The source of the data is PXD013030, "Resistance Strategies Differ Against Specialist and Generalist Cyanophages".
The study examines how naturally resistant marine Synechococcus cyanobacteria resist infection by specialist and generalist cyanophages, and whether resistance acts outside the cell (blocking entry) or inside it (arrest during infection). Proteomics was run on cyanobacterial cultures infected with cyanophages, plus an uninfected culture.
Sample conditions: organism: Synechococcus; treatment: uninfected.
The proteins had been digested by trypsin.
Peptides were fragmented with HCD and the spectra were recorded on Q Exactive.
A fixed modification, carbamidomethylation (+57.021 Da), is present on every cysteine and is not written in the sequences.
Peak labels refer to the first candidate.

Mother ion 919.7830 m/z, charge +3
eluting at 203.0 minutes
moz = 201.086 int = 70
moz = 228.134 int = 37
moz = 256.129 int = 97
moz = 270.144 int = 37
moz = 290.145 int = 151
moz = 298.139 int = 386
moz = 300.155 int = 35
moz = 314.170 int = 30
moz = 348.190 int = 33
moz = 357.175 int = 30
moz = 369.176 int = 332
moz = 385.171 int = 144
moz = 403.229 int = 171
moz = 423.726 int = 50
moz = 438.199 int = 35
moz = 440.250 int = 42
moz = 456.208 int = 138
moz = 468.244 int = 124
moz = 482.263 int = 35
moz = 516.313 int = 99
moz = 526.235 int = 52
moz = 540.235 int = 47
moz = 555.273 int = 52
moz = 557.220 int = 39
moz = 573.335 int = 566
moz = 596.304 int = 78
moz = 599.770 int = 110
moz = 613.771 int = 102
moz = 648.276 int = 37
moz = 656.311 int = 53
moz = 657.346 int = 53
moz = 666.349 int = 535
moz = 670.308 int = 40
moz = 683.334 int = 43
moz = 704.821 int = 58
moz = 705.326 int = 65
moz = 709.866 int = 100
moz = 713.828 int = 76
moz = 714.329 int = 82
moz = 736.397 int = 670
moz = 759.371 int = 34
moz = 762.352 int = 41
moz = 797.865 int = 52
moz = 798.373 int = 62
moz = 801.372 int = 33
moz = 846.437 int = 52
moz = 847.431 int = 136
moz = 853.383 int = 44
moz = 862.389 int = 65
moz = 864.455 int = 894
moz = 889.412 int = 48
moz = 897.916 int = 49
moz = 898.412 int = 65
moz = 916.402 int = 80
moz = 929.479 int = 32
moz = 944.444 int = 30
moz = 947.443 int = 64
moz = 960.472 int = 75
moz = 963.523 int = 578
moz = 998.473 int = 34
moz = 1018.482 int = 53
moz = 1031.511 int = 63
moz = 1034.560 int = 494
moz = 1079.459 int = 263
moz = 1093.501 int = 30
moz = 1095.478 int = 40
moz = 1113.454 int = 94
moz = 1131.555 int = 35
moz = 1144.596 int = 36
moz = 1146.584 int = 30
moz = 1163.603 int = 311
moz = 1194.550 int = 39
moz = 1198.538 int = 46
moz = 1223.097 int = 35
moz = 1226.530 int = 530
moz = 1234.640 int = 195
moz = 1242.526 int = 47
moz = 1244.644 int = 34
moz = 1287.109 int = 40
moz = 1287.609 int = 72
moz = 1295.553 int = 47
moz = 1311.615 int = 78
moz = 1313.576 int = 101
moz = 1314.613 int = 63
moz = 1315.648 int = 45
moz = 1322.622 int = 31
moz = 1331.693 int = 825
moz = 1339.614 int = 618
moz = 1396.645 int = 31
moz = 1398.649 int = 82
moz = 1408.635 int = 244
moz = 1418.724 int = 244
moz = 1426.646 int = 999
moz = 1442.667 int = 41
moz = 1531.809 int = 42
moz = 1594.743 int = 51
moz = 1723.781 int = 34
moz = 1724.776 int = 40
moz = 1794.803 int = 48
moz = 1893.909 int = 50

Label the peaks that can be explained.
290.145  y2 +DR
403.229  y3 +I
516.313  y4 +L
573.335  y5 +G
736.397  y6 +Y
864.455  y7 +Q
963.523  y8 +V
482.263  y8++
1034.560  y9 +A
1163.603  y10 +E
1234.640  y11 +A
1331.693  y12 +P
666.349  y12++
1418.724  y13 +S
709.866  y13++
1531.809  y14 +L
1287.109  y22++
1322.622  y23++ +A
314.170  b3 +IAE
801.372  b7
916.402  b8 +D
1079.459  b9 +Y
540.235  b9++
1226.530  b10 +F
613.771  b10++
1339.614  b11 +L
670.308  b11++
1426.646  b12 +S
713.828  b12++
762.352  b13++ +P
1594.743  b14 +A
797.865  b14++
1723.781  b15 +E
862.389  b15++
1794.803  b16 +A
897.916  b16++
947.443  b17++ +V
847.431  y7-NH3
423.726  y7-H2O++
1146.584  y10-NH3
657.346  y12-H2O++
1408.635  b12-H2O
704.821  b12-H2O++
853.383  b15-H2O++
1198.538  a10
1311.615  a11
1398.649  a12
201.086  internal AE
228.134  internal VQ
256.129  internal SPA
298.139  internal PAE
300.155  internal EAV
348.190  internal FLS
369.176  internal PAEA
385.171  internal SPAE
468.244  internal PAEAV
596.304  internal PAEAVQ
705.326  b12-H2O++ isotope
714.329  b12++ isotope
798.373  b14++ isotope
898.412  b16++ isotope
1287.609  y22++ isotope
1724.776  b15 isotope

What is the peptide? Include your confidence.
IAEDTDRDYFLSPAEAVQYGLIDR, 0.99

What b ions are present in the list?
b3, b7, b8, b9, b10, b11, b12, b13, b14, b15, b16 and b17.

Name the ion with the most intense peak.
m/z 1426.646: b12, the first 12 residues (IAEDTDRDYFLS), charge 1+.